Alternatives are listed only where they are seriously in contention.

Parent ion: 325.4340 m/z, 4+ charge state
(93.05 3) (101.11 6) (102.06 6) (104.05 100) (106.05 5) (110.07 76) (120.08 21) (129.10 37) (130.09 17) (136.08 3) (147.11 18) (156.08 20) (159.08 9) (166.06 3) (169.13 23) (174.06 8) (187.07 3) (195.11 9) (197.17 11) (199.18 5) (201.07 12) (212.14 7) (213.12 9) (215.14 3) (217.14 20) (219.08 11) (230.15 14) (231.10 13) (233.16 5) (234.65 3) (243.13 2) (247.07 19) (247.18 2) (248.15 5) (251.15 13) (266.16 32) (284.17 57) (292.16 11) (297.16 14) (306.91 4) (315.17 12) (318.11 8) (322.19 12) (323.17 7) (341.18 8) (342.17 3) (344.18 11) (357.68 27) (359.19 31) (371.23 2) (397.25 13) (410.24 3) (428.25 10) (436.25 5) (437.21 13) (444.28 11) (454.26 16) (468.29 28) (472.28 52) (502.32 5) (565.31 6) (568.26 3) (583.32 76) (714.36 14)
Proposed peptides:
1. KTELIMDAIHK - 99%
Error: +0.4 ppm; Explained intensity: 78%; Backbone bonds with an ion: 9 of 10; Precursor neutral mass: 1297.707 Da; Residues the ladder does not order: K1-T2
Fragment ions:
104.05 → imm M
583.32 → y(5)
110.07 → imm H
284.17 → y(2)
472.28 → b(4)
129.10 → y(1)-18
266.16 → y(2)-18
359.19 → b(3)
468.29 → y(4)
357.68 → y(6)^2+
247.07 → internal-MD
147.11 → y(1)
130.09 → y(1)-17
454.26 → b(4)-18
714.36 → y(6)
230.15 → b(2)
231.10 → internal-TE
397.25 → y(3)
251.15 → internal-IH
322.19 → internal-AIH
444.28 → a(4)
219.08 → internal-MD-28
292.16 → y(5)^2+
344.18 → internal-TEL
195.11 → y(5)^3+
159.08 → internal-DA-28
213.12 → b(2)-17
341.18 → b(3)-18
318.11 → internal-MDA
212.14 → b(2)-18
102.06 → imm E
565.31 → y(5)-18
101.11 → a(1)
187.07 → internal-DA
342.17 → b(3)-17
215.14 → internal-EL-28
234.65 → y(4)^2+
243.13 → internal-EL

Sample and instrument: The biological material was derived from Homo sapiens. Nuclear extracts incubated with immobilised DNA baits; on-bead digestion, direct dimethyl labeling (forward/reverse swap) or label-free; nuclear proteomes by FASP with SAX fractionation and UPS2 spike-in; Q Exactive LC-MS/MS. Conditions of this sample: material: peripheral blood mononuclear cell nuclear extract; treatment: none (nuclear proteome); extract: nuclear extract, FASP digest; method: label-free, SAX fractionation; fraction: SAX pH 8. Digested with trypsin. Fragmentation by HCD.